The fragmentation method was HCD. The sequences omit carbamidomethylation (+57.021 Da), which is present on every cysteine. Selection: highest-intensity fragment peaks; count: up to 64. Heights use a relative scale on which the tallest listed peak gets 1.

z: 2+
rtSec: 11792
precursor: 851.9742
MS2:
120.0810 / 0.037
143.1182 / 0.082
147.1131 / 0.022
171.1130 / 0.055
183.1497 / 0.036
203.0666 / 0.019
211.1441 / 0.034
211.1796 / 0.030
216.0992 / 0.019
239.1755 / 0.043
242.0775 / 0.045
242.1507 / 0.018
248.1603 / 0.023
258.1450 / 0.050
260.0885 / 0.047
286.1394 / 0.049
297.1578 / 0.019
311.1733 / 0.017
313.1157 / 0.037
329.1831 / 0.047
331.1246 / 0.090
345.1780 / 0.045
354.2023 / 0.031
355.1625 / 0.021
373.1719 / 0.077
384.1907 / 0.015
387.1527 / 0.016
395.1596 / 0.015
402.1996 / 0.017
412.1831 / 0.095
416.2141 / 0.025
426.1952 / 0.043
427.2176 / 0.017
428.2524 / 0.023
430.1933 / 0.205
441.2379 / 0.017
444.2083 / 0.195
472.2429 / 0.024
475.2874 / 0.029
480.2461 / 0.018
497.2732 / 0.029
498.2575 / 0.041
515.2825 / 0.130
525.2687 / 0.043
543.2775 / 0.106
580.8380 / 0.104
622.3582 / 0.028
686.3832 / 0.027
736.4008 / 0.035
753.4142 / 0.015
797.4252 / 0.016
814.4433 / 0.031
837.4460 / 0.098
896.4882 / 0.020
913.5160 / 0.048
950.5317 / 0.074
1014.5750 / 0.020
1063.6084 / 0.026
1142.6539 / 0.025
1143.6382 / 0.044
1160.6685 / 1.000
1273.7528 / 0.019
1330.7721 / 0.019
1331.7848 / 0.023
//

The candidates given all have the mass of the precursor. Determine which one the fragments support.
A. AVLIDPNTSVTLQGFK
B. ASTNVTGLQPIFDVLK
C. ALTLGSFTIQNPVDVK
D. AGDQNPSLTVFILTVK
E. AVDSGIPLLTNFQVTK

Answer: E (AVDSGIPLLTNFQVTK).

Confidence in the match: 99%
Interpreted peaks: y10+ at 1160.6685 | b5+ at 430.1933 | a6+ at 515.2825 | b6+ at 543.2775 | y10++ at 580.8380 | y7+ at 837.4460 | b5-H2O+ at 412.1831 | a2+ at 143.1182 | b4+ at 373.1719 | y8+ at 950.5317 | b2+ at 171.1130 | a3+ at 258.1450 | b3+ at 286.1394 | internal LTN at 329.1831 | internal DSG at 260.0885 | internal DSG-H2O at 242.0775 | a4+ at 345.1780 | y10-NH3+ at 1143.6382 | b6-H2O+ at 525.2687 | Imm-F at 120.0810 | internal IP-CO at 183.1497 | y6+ at 736.4008 | internal IP at 211.1441 | y4+ at 475.2874 | y5+ at 622.3582 | internal PLLTNF at 686.3832 | y9+ at 1063.6084 | y10-H2O+ at 1142.6539 | y2+ at 248.1603 | y12+ iso1 at 1331.7848 | y1+ at 147.1131 | b4-H2O+ at 355.1625 | y12+ at 1330.7721 | y11+ at 1273.7528 | internal DS at 203.0666 | internal TN at 216.0992 | internal LTN-H2O at 311.1733 | a5+ at 402.1996 | b8+ at 753.4142